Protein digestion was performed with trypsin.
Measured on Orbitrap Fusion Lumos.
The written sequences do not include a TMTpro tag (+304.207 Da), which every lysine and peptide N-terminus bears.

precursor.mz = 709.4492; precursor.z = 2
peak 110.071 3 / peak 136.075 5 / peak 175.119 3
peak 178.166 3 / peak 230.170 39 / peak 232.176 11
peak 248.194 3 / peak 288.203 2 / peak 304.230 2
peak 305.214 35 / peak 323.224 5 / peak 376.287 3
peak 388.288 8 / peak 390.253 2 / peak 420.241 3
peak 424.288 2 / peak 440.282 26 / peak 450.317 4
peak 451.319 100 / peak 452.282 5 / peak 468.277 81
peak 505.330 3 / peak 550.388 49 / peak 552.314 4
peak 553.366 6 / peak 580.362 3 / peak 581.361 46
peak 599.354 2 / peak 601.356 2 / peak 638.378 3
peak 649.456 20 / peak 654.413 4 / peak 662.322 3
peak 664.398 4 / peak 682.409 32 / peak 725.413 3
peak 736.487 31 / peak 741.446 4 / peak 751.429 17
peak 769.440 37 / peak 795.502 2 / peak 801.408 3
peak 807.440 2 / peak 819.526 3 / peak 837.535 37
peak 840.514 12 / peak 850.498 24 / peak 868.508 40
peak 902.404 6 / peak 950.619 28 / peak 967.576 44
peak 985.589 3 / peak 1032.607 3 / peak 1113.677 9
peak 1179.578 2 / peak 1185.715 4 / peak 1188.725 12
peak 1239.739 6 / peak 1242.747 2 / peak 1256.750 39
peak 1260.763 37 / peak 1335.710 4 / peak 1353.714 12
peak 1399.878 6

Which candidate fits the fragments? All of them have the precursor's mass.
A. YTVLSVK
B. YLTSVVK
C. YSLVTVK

B, namely YLTSVVK.

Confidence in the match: very strong, 99%
Peak labels: 136.075 (Y immonium); 305.214 (cleaved tag); 440.282 (a1+); 451.319 (y1+); 468.277 (b1+); 550.388 (y2+); 553.366 (a2+); 581.361 (b2+); 649.456 (y3+); 654.413 (a3+); 664.398 (b3-H2O+); 682.409 (b3+); 736.487 (y4+); 741.446 (a4+); 751.429 (b4-H2O+); 769.440 (b4+); 819.526 (y5-H2O+); 837.535 (y5+); 840.514 (a5+); 850.498 (b5-H2O+); 868.508 (b5+); 950.619 (y6+); 967.576 (b6+)